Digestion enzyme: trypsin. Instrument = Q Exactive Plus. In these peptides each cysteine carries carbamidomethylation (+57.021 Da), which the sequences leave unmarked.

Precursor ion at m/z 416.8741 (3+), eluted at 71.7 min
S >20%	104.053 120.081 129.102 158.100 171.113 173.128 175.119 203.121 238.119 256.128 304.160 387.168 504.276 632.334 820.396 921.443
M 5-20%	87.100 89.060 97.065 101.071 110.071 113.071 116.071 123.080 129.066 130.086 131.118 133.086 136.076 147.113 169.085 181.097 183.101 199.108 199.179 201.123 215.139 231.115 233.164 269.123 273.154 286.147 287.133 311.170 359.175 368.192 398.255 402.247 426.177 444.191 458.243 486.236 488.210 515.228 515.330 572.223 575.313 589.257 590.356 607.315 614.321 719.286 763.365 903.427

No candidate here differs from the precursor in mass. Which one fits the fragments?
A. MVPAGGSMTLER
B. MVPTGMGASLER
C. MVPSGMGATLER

MVPTGMGASLER, candidate B.

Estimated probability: 0.99
Explained peaks:
101.071  internal GA-CO
104.053  M immonium
129.066  internal GA
171.113  internal PT-CO
173.128  internal SL-CO
175.119  y1+
181.097  internal PT-H2O
199.108  internal PT
201.123  internal SL
203.121  a2+
231.115  b2+
238.119  internal PTG-H2O
256.128  internal PTG
286.147  y2-H2O+
287.133  y2-NH3+
304.160  y2+
387.168  internal PTGM
444.191  internal PTGMG
458.243  a5+
486.236  b5+
504.276  y4+
515.228  internal PTGMGA
575.313  y5+
614.321  y6-H2O+
632.334  y6+
820.396  y8+
903.427  y9-H2O+
921.443  y9+
Likely co-fragmented peptide: ERSDTFINLR/3 at m/z 417.55, with y3+ 402.247, b4+ 488.210, y4+ 515.330, b5+ 589.257